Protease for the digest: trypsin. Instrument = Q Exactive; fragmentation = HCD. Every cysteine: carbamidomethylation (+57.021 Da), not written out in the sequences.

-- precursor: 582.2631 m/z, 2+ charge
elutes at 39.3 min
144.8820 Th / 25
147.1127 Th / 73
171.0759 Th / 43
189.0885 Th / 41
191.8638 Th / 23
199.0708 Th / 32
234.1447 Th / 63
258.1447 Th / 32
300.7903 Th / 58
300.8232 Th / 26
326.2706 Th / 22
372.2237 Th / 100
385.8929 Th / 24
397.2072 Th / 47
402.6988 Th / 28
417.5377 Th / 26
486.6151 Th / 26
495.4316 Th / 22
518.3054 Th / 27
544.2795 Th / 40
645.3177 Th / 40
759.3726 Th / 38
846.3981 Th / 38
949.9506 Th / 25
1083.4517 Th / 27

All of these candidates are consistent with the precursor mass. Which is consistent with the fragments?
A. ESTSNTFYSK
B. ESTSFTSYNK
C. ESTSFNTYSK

Final answer: A, ESTSNTFYSK.

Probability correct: 99%
Assigned peaks: y1 147.1127, y2 234.1447, y3 397.2072, a2 189.0885, y5 645.3177, y4 544.2795, y7 846.3981, y6 759.3726, b2-H2O 199.0708